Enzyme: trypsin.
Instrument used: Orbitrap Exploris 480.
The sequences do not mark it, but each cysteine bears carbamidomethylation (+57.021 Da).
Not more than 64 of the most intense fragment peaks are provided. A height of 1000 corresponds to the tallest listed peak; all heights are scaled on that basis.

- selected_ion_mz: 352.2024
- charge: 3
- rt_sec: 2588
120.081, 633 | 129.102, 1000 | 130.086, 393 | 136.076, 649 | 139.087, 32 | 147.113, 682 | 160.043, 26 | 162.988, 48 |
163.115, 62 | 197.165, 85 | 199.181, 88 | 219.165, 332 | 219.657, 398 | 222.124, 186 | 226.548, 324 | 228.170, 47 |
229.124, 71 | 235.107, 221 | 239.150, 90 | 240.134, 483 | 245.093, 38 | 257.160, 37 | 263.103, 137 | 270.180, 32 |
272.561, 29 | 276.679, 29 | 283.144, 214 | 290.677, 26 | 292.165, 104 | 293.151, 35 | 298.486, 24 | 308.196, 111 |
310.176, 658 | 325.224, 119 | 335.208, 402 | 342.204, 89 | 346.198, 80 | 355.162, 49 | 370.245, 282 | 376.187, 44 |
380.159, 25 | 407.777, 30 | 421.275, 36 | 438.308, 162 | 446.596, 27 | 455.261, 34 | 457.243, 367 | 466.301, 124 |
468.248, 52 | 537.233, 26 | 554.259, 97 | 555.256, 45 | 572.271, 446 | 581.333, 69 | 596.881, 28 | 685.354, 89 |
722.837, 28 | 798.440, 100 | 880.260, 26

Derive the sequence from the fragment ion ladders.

In neutral form, the 3+ precursor at m/z 352.2024 has a mass of 1053.585 Da.

y-ion series, C-terminus onward, starting at 19.018 (water plus a proton):
y1 147.113: +128.095 = K
y2 310.176: +163.063 = Y
y3 457.243: +147.067 = F
y4 572.271: +115.028 = D
y5 685.354: +113.083 = L/I
y6 798.440: +113.086 = L/I
Last y ion to MH+: 256.15 = a gap consistent with K + Q

The b ions, taken from the N-terminus, build up from a proton (1.007):
b2 257.160: +256.153 = a gap consistent with K + Q
b3 370.245: +113.085 = L/I

Together the steps give (256.153 Da)LLDFYK, with each open stretch written as its mass. Mass does not tell L from I, so L stands for either.

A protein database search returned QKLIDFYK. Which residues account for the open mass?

256.153 Da is QK, whose residues add up to 256.154.
The peptide's calculated mass is 1053.586 Da.

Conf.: 0.99
Matched peaks: 120.081 [b2-H2O++]; 129.102 [y1-H2O]; 130.086 [y1-NH3]; 136.076 [Y immonium]; 147.113 [y1]; 229.124 [y3++]; 235.107 [int(DF-CO)]; 239.150 [b2-H2O]; 240.134 [b2-NH3]; 257.160 [b2]; 263.103 [int(DF)]; 290.677 [b5-H2O++]; 292.165 [y2-H2O]; 293.151 [y2-NH3]; 310.176 [y2]; 342.204 [int(LID)]; 346.198 [prec-H2O+++]; 370.245 [b3]; 376.187 [int(IDF)]; 455.261 [y7-NH3++]; 457.243 [y3]; 466.301 [b4-NH3]; 554.259 [y4-H2O]; 572.271 [y4]; 581.333 [b5-NH3]; 685.354 [y5]; 798.440 [y6]